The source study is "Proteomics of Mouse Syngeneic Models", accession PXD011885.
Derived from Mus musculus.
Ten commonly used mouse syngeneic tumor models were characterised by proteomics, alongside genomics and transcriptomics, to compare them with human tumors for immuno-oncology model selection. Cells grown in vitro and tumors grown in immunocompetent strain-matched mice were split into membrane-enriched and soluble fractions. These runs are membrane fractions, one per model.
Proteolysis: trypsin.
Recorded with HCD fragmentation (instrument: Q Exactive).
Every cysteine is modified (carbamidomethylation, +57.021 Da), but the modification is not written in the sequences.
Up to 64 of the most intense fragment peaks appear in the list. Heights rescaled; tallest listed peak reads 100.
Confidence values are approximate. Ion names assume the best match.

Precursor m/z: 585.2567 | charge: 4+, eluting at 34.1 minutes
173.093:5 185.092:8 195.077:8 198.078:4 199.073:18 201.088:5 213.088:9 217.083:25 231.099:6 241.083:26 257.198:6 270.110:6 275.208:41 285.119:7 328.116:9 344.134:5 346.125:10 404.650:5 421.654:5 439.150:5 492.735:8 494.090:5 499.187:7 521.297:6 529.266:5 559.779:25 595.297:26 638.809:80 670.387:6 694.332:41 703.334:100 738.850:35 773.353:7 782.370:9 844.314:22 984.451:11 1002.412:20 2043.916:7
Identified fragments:
275.21  y2+
559.78  y9++
595.30  y10++
638.81  y11++
703.33  y12++
738.85  y13++
782.37  y14++
346.13  b3+
257.20  y2-H2O+
694.33  y12-H2O++
773.35  y14-H2O++
241.08  b2-H2O+
328.12  b3-H2O+
231.10  a2+
173.09  int(AE-CO)
199.07  int(ES-H2O)
201.09  int(AE)
217.08  int(ES)
Candidate: EESEEGNSAESAAEERDQDKK [90%]
Modified residues: none | Elemental formula: C90H144N28O45 | Precursor mass error: +5.8 ppm | Intensity explained: 75% | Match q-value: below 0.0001 | Source protein: DNA (cytosine-5)-methyltransferase 1 (Dnmt1, P13864) | Location: 180-200 | Species: Mus musculus | Measured neutral mass: 2336.998 Da | Order not shown by the fragments: E1-S3, E4-N7, A13-D19